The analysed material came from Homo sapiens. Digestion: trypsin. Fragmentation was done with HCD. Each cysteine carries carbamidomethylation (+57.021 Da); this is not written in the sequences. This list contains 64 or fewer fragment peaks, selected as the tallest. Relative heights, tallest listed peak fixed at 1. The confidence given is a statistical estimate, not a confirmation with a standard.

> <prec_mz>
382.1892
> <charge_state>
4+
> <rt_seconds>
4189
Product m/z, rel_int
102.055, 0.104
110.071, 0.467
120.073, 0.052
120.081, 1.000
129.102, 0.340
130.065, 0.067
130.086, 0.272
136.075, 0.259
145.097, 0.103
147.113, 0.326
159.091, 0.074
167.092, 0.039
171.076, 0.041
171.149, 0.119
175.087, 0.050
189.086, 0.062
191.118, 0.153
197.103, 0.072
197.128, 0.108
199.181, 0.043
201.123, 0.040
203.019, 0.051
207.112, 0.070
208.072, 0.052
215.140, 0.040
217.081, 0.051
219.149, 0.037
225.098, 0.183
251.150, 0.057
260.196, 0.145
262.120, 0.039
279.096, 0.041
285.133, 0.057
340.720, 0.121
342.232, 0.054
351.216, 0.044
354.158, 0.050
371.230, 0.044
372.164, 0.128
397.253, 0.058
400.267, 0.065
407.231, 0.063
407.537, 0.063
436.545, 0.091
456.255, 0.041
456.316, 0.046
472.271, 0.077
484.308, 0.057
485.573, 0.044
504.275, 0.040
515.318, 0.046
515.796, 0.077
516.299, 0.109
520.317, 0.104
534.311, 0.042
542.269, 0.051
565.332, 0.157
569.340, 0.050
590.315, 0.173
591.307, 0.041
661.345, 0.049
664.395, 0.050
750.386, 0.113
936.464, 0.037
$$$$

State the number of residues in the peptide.
Its length is 12 residues.

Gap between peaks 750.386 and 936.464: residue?
The difference is 186.078, which corresponds to tryptophan (W), residue mass 186.079.

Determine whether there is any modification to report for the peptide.
No, nothing to report.

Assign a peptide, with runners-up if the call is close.
AFSHFWSEHHLK
Confidence: almost certain, 99%

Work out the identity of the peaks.
102.055 immonium E, 110.071 immonium H, 120.081 immonium F, 129.102 y1-H2O, 130.086 y1-NH3, 147.113 y1, 159.091 immonium W, 189.086 SE-CO internal, 191.118 a2, 197.103 SH-CO internal, 217.081 SE internal, 225.098 SH internal, 251.150 HL internal, 260.196 y2, 285.133 HF internal, 372.164 FSH internal, 397.253 y3, 407.537 y9^3+, 436.545 y10^3+, 485.573 y11^3+, 516.299 y4-H2O, 534.311 y4, 542.269 y8^2+, 750.386 y6, 936.464 y7

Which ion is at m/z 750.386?
The signal at m/z 750.386 corresponds to y6, namely the last 6 residues (SEHHLK), charge 1+.

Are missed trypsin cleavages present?
None present.

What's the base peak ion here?
The ion observed at m/z 120.081 is immonium F. It represents the immonium ion of phenylalanine.